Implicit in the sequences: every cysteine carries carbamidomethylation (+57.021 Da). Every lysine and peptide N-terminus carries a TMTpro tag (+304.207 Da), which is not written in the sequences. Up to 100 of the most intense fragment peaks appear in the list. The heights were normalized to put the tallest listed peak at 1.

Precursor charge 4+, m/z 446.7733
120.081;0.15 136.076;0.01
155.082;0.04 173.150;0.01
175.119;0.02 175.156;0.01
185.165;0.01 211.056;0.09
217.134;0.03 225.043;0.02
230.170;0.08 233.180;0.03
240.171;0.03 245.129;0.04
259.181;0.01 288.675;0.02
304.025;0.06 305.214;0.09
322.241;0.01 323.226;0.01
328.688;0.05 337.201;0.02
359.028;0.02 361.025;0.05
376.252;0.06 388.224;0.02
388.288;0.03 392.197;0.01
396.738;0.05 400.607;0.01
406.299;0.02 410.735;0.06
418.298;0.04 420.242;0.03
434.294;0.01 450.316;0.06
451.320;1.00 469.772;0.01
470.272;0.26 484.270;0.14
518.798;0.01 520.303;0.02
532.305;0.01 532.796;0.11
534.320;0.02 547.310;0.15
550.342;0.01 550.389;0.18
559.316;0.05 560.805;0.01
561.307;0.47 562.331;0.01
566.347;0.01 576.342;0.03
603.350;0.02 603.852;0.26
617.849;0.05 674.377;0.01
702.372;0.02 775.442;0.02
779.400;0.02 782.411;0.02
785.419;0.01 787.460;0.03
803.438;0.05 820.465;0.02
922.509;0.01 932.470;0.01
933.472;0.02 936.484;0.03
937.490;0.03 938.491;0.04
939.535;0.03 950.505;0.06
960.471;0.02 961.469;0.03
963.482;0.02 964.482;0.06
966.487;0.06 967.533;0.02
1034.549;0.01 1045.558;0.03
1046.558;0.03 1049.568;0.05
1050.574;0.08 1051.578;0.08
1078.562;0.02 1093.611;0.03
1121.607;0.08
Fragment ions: {"451.320": "y(1)", "550.389": "y(2)", "420.242": "b(1)", "576.342": "b(2)", "288.675": "b(2)²⁺", "337.201": "b(3)²⁺", "820.465": "b(4)", "410.735": "b(4)²⁺", "967.533": "b(5)", "484.270": "b(5)²⁺", "532.796": "b(6)²⁺", "1121.607": "b(7)", "561.307": "b(7)²⁺", "617.849": "b(8)²⁺", "434.294": "y(1)-NH3", "559.316": "b(2)-NH3", "328.688": "b(3)-NH3²⁺", "803.438": "b(4)-NH3", "950.505": "b(5)-NH3", "939.535": "a(5)", "1093.611": "a(7)", "155.082": "internal PG", "217.134": "internal PF-CO", "245.129": "internal PF", "392.197": "internal PFF", "120.081": "imm F", "305.214": "whole tag"}
Peptide candidates:
- DRPFFPGLVK 0.99
Modifications: only the fixed ones; Theoretical neutral mass: 1783.0642 Da; Matched intensity: 55%; Backbone bonds with an ion: 9 of 9; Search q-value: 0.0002; Protein: Nucleoside diphosphate kinase B (Nme2, P19804); Protein positions: 57-66; Neutral mass: 1783.064 Da

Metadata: The sample was prepared from Rattus norvegicus. Sample conditions: strain: Wistar (RjHan:WI), male; material: liver; fraction: 1. Enzymatic digestion was performed using trypsin. Spectra from Q Exactive HF, fragmentation method HCD.